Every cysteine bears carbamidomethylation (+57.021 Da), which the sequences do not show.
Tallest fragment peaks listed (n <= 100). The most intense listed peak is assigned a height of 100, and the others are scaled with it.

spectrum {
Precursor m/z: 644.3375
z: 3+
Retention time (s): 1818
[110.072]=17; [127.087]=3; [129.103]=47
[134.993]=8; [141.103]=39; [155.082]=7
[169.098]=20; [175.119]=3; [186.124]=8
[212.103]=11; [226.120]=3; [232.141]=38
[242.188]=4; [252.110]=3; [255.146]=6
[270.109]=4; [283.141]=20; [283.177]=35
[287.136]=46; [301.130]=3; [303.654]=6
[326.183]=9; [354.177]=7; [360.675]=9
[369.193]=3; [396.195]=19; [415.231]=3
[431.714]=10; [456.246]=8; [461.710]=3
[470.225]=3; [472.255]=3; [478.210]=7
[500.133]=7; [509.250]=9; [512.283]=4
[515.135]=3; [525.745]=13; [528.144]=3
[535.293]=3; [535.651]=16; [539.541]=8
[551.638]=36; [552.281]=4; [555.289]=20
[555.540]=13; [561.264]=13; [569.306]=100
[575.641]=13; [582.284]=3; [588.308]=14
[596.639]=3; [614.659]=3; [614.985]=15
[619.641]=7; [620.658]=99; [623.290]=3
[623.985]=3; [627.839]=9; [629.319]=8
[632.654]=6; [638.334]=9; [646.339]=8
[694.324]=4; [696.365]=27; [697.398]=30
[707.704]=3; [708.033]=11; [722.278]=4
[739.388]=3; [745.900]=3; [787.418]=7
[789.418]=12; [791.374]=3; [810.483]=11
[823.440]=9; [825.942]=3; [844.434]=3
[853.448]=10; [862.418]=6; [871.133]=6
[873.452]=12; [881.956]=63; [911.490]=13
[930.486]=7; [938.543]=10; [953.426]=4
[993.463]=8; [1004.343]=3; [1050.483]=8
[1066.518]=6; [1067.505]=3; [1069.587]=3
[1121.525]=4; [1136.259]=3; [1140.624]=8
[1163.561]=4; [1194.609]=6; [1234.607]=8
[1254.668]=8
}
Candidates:
- APGGASVHNAMQLKPGKPNG, firm
Molecular formula: C82H135N27O25S | Calculated monoisotopic mass: 1929.9843 Da
Fragment ions: 110.072 imm. H, 127.087 internal-PG-CO, 141.103 a2, 155.082 internal-PG, 169.098 b2, 186.124 internal-GK, 212.103 internal-PN, 226.120 b3, 242.188 internal-LK, 252.110 internal-HN, 255.146 a4, 270.109 y3-NH3, 283.141 b4, 283.177 internal-KPG, 287.136 y3, 326.183 a5, 354.177 b5, 396.195 b9++, 415.231 y4, 431.714 b10++, 472.255 y5, 535.293 y10++, 552.281 y6-NH3, 561.264 b12++, 569.306 y6, 588.308 y18+++, 620.658 y19+++, 627.839 y12++, 638.334 parent-H2O+++, 696.365 y13++, 697.398 y7, 745.900 y14++, 789.418 y15++, 791.374 b9, 810.483 y8, 844.434 y17-H2O++, 853.448 y17++, 862.418 b10, 873.452 y18-NH3++, 881.956 y18++, 930.486 y19++, 938.543 y9, 993.463 b11, 1069.587 y10, 1121.525 b12, 1140.624 y11, 1234.607 b13, 1254.668 y12

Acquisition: The sample was obtained from Homo sapiens. Precursor fragmentation: HCD.